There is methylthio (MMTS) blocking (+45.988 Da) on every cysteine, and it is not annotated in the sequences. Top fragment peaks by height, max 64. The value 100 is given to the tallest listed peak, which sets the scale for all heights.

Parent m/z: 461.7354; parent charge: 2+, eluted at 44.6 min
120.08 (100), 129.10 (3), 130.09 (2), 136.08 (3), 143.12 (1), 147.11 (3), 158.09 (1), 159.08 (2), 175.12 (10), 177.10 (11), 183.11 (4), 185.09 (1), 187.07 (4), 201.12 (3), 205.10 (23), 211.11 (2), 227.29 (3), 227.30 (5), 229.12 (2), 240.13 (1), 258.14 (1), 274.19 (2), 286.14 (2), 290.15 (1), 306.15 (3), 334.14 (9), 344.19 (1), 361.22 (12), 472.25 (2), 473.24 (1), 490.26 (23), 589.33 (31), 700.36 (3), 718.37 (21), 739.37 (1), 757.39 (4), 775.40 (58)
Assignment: FGEVESVR
Assignment confidence: confident
Elemental formula: C40H63N11O14; Calculated mass: 921.4556 Da; Backbone bonds with an ion: 7 of 7; Neutral mass: 921.456 Da; Order not shown by the fragments: none
Peak annotations:
120.08 100 Imm-F
129.10 3 ?
130.09 2 ?
136.08 3 ?
143.12 1 ?
147.11 3 ?
158.09 1 y1-NH3
159.08 2 GE-CO internal
175.12 10 y1
177.10 11 a2
183.11 4 ?
185.09 1 ?
187.07 4 GE internal
201.12 3 EV-CO internal
205.10 23 b2
211.11 2 EV-H2O internal
227.29 3 ?
227.30 5 ?
229.12 2 EV internal
240.13 1 ?
258.14 1 ?
274.19 2 y2
286.14 2 GEV internal
290.15 1 ?
306.15 3 a3
334.14 9 b3
344.19 1 y3-NH3
361.22 12 y3
472.25 2 y4-H2O
473.24 1 y4-NH3
490.26 23 y4
589.33 31 y5
700.36 3 y6-H2O
718.37 21 y6
739.37 1 ?
757.39 4 y7-H2O
775.40 58 y7

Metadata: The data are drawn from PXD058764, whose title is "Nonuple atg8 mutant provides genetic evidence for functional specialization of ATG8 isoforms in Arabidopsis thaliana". Biological source: Arabidopsis thaliana. Recorded for this sample: strain: Col-0; material: seedlings, 7-day-old; extract: streptavidin pull-down of biotinylated proteins, on-bead trypsin digest. The protease here was trypsin. Instrument: Orbitrap Exploris 480 (fragmentation by HCD).